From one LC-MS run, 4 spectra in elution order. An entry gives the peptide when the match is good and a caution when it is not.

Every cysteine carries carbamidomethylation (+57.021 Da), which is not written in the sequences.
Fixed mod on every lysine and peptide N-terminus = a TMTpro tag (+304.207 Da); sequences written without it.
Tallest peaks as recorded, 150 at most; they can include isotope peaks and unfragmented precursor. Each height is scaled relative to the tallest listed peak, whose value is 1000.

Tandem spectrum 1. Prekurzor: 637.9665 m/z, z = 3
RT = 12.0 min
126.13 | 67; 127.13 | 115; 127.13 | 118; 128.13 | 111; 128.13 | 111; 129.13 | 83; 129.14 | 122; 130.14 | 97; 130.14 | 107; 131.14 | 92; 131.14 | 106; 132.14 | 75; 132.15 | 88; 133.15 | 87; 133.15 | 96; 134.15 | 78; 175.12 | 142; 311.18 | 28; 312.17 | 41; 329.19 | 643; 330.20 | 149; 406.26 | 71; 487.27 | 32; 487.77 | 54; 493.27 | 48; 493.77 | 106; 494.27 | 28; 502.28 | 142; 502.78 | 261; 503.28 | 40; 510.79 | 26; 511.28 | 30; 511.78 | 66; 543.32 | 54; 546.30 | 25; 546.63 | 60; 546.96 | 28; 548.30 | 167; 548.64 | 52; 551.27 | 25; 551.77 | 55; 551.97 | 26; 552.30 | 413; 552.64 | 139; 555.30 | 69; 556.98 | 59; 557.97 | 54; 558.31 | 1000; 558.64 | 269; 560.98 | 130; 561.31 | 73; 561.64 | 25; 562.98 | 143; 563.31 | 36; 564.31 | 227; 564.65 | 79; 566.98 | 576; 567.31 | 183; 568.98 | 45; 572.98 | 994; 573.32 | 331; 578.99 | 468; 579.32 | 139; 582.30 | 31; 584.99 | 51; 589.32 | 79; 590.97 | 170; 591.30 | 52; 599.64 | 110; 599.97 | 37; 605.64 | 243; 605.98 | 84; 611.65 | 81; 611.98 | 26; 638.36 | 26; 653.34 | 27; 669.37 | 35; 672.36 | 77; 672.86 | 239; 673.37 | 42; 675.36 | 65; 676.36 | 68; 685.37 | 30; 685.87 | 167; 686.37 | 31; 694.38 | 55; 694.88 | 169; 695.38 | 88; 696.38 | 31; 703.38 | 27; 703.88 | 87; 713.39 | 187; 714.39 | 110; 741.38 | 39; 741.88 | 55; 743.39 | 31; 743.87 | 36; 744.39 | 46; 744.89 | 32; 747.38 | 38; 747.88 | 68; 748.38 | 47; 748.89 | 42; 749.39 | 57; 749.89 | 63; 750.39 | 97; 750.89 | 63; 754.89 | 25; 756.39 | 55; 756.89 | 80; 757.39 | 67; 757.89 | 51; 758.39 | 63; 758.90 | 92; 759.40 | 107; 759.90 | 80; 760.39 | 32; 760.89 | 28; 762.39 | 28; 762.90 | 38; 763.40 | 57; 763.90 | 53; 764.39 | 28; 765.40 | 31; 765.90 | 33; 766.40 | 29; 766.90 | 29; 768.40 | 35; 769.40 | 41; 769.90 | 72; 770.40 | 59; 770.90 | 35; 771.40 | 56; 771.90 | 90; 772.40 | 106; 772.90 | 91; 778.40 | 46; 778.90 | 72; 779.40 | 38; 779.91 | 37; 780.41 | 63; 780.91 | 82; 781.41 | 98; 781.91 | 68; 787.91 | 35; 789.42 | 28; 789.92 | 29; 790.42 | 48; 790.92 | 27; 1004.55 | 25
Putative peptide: THTS[Phospho]PPRAPSS[Phospho]PGR, 0.60; or THT[Phospho]SPPRAPSS[Phospho]PGR, 0.25
These differ only in where the modification sits.
Peak labels, taking the likeliest candidate: 329.19 y3 | 713.39 b4-H3PO4 | 330.20 y3 iso1 | 502.28 y10-H3PO4++ | 175.12 y1 | 129.14 reporter ion | 127.13 reporter ion | 127.13 reporter ion | 128.13 reporter ion | 128.13 reporter ion | 714.39 b4-H3PO4 iso1 | 130.14 reporter ion | 131.14 reporter ion | 130.14 reporter ion | 133.15 reporter ion | 131.14 reporter ion | 132.15 reporter ion | 133.15 reporter ion | 129.13 reporter ion | 134.15 reporter ion | 132.14 reporter ion | 406.26 b1 | 126.13 reporter ion | 543.32 b2 | 312.17 y3-NH3 | 582.30 y6-H3PO4 | 311.18 y3-H2O | 653.34 y7-H3PO4 | 551.27 y10++

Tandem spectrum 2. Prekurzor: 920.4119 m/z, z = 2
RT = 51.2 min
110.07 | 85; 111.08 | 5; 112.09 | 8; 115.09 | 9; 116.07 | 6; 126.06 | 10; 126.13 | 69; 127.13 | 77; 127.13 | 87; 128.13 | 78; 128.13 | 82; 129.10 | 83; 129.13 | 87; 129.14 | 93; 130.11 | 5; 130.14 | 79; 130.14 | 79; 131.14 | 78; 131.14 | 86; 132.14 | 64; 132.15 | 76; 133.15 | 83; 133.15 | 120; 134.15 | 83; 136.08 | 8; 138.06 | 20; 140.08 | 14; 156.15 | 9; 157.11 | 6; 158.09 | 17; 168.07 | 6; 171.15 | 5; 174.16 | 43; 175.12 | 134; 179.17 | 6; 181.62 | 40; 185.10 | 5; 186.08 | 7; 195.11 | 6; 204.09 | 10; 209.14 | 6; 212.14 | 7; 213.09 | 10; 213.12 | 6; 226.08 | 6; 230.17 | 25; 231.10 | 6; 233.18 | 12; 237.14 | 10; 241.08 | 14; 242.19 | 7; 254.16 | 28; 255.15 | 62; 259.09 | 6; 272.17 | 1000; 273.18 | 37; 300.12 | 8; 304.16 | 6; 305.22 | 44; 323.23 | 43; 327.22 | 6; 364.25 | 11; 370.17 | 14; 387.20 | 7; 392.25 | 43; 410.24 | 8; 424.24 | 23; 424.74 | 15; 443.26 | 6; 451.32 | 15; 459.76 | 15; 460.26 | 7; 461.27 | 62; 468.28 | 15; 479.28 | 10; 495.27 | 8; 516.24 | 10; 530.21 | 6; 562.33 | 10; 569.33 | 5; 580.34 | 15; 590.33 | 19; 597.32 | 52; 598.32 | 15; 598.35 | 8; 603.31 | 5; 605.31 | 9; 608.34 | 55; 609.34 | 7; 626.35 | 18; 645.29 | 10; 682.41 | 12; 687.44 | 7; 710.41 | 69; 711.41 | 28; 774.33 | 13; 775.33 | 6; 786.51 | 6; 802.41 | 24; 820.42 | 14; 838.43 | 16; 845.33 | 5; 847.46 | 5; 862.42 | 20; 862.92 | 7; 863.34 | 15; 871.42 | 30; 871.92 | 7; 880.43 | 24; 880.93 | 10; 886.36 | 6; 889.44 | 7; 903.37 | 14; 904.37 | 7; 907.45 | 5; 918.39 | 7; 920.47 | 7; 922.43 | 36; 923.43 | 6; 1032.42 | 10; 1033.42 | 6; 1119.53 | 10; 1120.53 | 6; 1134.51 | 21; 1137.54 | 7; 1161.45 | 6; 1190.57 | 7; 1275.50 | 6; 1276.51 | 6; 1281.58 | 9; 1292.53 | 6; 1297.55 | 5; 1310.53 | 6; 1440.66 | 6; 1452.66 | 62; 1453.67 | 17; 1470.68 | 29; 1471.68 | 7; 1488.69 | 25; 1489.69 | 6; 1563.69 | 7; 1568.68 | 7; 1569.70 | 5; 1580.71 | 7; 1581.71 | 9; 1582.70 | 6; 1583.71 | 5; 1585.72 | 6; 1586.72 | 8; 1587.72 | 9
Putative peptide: SSFPDS[Phospho]TEAFDPR, 0.50; or SS[Phospho]FPDSTEAFDPR, 0.30; or SSFPDST[Phospho]EAFDPR, 0.20
These differ only in where the modification sits.
Peak labels, taking the likeliest candidate: 272.17 y2 | 175.12 y1 | 133.15 reporter ion | 129.14 reporter ion | 129.13 reporter ion | 127.13 reporter ion | 131.14 reporter ion | 134.15 reporter ion | 133.15 reporter ion | 128.13 reporter ion | 130.14 reporter ion | 130.14 reporter ion | 131.14 reporter ion | 128.13 reporter ion | 127.13 reporter ion | 132.15 reporter ion | 126.13 reporter ion | 132.14 reporter ion | 461.27 b2-H2O | 255.15 y2-NH3 | 608.34 b3-H2O | 305.22 cleaved tag | 392.25 b1 | 273.18 y2 iso1 | 871.42 p-H3PO4++ | 1470.68 b11-H3PO4 | 254.16 y2-H2O | 626.35 b3 | 158.09 y1-NH3 | 838.43 b5 | 820.42 b5-H2O | 370.17 y3-NH3 | 364.25 a1 | 213.09 internal PD | 479.28 b2 | 605.31 y5 | 112.09 imm(R-NH3) | 598.35 a3 | 1471.68 b11-H3PO4 iso1 | 1137.54 b8-H3PO4 | 387.20 y3 | 871.92 p-H3PO4++ iso1 | 609.34 b3-H2O iso1 | 231.10 internal TE | 157.11 y1-H2O | 907.45 b6-H3PO4

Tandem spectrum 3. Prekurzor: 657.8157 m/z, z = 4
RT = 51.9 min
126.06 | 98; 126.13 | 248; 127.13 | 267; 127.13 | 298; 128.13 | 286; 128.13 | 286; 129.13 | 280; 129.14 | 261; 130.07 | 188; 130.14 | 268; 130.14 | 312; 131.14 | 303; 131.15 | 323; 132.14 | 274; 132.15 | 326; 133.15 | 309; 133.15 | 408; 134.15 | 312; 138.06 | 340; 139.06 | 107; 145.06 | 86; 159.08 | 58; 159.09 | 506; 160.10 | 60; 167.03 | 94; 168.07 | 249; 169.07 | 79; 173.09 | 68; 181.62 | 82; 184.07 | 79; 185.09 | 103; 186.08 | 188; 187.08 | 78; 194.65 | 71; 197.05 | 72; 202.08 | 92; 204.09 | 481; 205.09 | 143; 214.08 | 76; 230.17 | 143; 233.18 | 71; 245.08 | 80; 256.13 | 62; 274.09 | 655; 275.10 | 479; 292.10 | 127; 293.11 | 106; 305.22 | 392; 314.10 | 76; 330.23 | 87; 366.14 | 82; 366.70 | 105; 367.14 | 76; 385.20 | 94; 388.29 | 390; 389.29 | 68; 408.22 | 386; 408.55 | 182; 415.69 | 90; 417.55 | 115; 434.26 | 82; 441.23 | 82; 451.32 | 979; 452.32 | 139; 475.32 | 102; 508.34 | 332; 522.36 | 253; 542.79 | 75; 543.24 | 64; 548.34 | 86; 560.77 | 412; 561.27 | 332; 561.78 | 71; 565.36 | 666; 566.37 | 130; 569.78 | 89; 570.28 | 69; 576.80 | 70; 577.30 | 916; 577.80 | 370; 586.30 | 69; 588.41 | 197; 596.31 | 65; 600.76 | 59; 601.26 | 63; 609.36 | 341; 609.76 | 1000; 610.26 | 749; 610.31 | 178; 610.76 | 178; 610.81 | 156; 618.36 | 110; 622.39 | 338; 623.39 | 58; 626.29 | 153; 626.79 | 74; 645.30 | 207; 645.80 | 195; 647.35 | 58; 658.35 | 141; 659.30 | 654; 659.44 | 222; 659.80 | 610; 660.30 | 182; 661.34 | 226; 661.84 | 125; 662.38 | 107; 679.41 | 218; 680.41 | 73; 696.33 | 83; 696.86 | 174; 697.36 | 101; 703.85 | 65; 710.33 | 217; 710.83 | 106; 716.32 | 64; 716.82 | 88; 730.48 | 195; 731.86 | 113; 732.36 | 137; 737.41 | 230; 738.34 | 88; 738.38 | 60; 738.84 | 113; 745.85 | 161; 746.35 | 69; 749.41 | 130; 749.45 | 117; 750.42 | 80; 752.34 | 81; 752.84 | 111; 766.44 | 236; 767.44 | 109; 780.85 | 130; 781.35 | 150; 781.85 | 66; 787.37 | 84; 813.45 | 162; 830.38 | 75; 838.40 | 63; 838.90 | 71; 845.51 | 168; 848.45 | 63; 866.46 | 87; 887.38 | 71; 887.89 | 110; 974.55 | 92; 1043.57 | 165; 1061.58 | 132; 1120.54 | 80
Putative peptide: RS[Phospho]SDSWDVWGSGSASNNK, 0.75; or RSS[Phospho]DSWDVWGSGSASNNK, 0.10
These differ only in where the modification sits.
Peak labels, taking the likeliest candidate: 609.76 b7++ | 451.32 y1 | 610.26 b7++ iso1 | 565.36 y2 | 159.09 imm(W) | 560.77 b7-H3PO4++ | 133.15 reporter ion | 305.22 cleaved tag | 561.27 b7-H3PO4++ iso1 | 132.15 reporter ion | 131.15 reporter ion | 130.14 reporter ion | 134.15 reporter ion | 133.15 reporter ion | 131.14 reporter ion | 127.13 reporter ion | 128.13 reporter ion | 128.13 reporter ion | 129.13 reporter ion | 132.14 reporter ion | 130.14 reporter ion | 127.13 reporter ion | 129.14 reporter ion | 126.13 reporter ion | 766.44 y4 | 679.41 y3 | 610.31 b2-H2O | 610.76 b7++ iso2 | 696.86 y11-H2O++ | 781.35 b10++ iso1 | 452.32 y1 iso1 | 732.36 b10-H3PO4++ iso1 | 749.41 y4-NH3 | 780.85 b10++ | 566.37 y2 iso1 | 731.86 b10-H3PO4++ | 752.84 b9++ iso1 | 887.89 b13-H2O++ iso1 | 767.44 y4 iso1 | 662.38 y3-NH3 | 366.70 b4-H3PO4++ | 697.36 y11-H2O++ iso1 | 202.08 internal GSG | 415.69 b4++ | 548.34 y2-NH3 | 752.34 b9++ | 1120.54 b7-H3PO4 | 750.42 y4-NH3 iso1 | 184.07 internal GSG-H2O | 830.38 b4 | 680.41 y3 iso1 | 561.78 b7-H3PO4++ iso2 | 887.38 b13-H2O++ | 781.85 b10++ iso2 | 543.24 b6-H2O++ | 601.26 b7-H2O++ iso1 | 160.10 imm(W) iso1 | 600.76 b7-H2O++

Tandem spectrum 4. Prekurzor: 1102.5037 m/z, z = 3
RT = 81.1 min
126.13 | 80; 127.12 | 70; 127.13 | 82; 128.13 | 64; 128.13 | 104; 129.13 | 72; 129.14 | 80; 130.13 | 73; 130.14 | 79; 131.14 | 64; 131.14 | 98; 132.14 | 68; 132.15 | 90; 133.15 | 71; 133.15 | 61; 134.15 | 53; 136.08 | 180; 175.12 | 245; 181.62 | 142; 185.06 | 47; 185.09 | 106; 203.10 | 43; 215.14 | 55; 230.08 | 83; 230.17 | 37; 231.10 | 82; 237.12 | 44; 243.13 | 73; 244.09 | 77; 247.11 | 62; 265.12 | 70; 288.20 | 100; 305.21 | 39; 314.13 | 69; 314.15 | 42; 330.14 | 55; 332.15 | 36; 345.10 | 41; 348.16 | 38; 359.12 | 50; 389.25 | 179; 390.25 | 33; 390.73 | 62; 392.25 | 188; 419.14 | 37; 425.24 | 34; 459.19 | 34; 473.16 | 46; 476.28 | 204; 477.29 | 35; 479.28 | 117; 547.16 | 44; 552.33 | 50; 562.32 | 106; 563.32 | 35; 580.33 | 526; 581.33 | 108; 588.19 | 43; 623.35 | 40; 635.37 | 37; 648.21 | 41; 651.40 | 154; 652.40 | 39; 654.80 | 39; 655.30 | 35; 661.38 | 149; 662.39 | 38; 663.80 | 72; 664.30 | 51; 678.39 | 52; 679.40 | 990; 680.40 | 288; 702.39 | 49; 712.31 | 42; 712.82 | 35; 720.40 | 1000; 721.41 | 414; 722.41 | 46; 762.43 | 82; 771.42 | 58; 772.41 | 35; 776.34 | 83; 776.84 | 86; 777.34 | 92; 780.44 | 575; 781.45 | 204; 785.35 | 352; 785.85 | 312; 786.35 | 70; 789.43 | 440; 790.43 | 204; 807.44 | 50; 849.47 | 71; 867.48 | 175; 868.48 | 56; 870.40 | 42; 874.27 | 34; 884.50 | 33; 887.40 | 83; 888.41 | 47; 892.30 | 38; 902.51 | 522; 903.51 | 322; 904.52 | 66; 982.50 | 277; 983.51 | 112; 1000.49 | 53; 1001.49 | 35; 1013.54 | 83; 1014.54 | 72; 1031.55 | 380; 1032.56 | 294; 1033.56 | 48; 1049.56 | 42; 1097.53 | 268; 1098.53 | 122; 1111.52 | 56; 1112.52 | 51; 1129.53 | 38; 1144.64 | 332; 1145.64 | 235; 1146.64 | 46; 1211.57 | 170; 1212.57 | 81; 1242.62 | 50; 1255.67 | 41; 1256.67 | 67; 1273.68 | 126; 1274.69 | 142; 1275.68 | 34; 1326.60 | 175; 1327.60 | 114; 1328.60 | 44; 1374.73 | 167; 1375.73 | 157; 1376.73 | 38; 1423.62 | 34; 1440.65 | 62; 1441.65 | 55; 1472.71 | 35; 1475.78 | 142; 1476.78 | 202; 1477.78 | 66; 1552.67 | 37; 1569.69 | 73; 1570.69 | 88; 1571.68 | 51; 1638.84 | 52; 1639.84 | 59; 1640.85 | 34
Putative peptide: SSTVTSDDNDNEYTTELELS[Phospho]PFSTIR, 0.99
Modified residues: phosphorylation on S20
Precursor mass error: +1.8 ppm
Peak labels: 720.40 y6 | 679.40 b4 | 780.44 b5 | 580.33 b3 | 902.51 y8-H3PO4 | 789.43 y7-H3PO4 | 721.41 y6 iso1 | 1031.55 y9-H3PO4 | 1144.64 y10-H3PO4 | 903.51 y8-H3PO4 iso1 | 1032.56 y9-H3PO4 iso1 | 680.40 b4 iso1 | 982.50 b7 | 1097.53 b8 | 175.12 y1 | 1145.64 y10-H3PO4 iso1 | 781.45 b5 iso1 | 476.28 y4 | 790.43 y7-H3PO4 iso1 | 1476.78 y13-H3PO4 iso1 | 392.25 b1 | 136.08 imm(Y) | 389.25 y3 | 867.48 b6 | 1326.60 b10 | 1211.57 b9 | 1374.73 y12-H3PO4 | 1375.73 y12-H3PO4 iso1 | 651.40 a4 | 661.38 b4-H2O | 1274.69 y11-H3PO4 iso1 | 1475.78 y13-H3PO4 | 1273.68 y11-H3PO4 | 1098.53 b8 iso1 | 479.28 b2 | 1327.60 b10 iso1 | 983.51 b7 iso1 | 581.33 b3 iso1 | 185.09 internal TT-H2O | 562.32 b3-H2O | 128.13 reporter ion | 288.20 y2 | 131.14 reporter ion | 132.15 reporter ion | 1570.69 b12 iso1 | 230.08 internal DN | 887.40 y7 | 127.13 reporter ion | 762.43 b5-H2O | 231.10 internal TE | 1212.57 b9 iso1 | 126.13 reporter ion | 129.14 reporter ion | 130.14 reporter ion | 244.09 internal NE | 1569.69 b12 | 130.13 reporter ion | 243.13 internal EL | 129.13 reporter ion | 133.15 reporter ion | 849.47 b6-H2O | 265.12 internal YT | 127.12 reporter ion | 314.13 internal TTE-H2O | 132.14 reporter ion | 1477.78 y13-H3PO4 iso2 | 904.52 y8-H3PO4 iso2 | 131.14 reporter ion | 128.13 reporter ion | 247.11 internal YT-H2O | 1440.65 b11 | 133.15 reporter ion | 1639.84 y14-H3PO4 iso1 | 868.48 b6 iso1 | 1111.52 y9-H2O | 1441.65 b11 iso1 | 215.14 internal TI | 1000.49 y8 | 134.15 reporter ion | 1638.84 y14-H3PO4 | 1112.52 y9-H2O iso1 | 1571.68 b12 iso2 | 1242.62 y10 | 359.12 internal DNE | 552.33 a3 | 702.39 y6-H2O | 1033.56 y9-H3PO4 iso2 | 888.41 y7 iso1 | 473.16 internal NDNE | 1146.64 y10-H3PO4 iso2 | 722.41 y6 iso2 | 1328.60 b10 iso2 | 237.12 internal YT-CO | 203.10 internal TT | 345.10 internal DDN | 623.35 y5 | 652.40 a4 iso1 | 305.21 cleaved tag | 1129.53 y9 | 1376.73 y12-H3PO4 iso2 | 662.39 b4-H2O iso1 | 419.14 internal TSDD | 1552.67 b12-NH3 | 332.15 internal TTE | 477.29 y4 iso1 | 1472.71 y12 | 1001.49 y8 iso1 | 563.32 b3-H2O iso1 | 1275.68 y11-H3PO4 iso2 | 1640.85 y14-H3PO4 iso2 | 1423.62 b11-NH3 | 390.25 y3 iso1

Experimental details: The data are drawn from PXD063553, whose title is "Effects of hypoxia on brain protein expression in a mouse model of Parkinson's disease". The sample originates from Mus musculus. The study tests whether chronic continuous hypoxia (11% oxygen) prevents neurodegeneration in a mouse Parkinson's disease model made by intrastriatal injection of alpha-synuclein preformed fibrils, with alpha-synuclein monomer as the control. Substantia nigra proteomes and phosphoproteomes from four groups (monomer or fibril injection, each under normoxia or hypoxia) were quantified by TMTpro multiplexing. Recorded for this sample: strain: C57BL/6J; material: substantia nigra; extract: phosphopeptide enrichment (Fe-NTA); method: TMTpro multiplex, Orbitrap LC-MS/MS; mixed conditions: alpha-synuclein monomer or preformed fibril injection, normoxia (21% oxygen) or hypoxia (11% oxygen). Proteins were cut into peptides with trypsin. Ion dissociation was performed by HCD.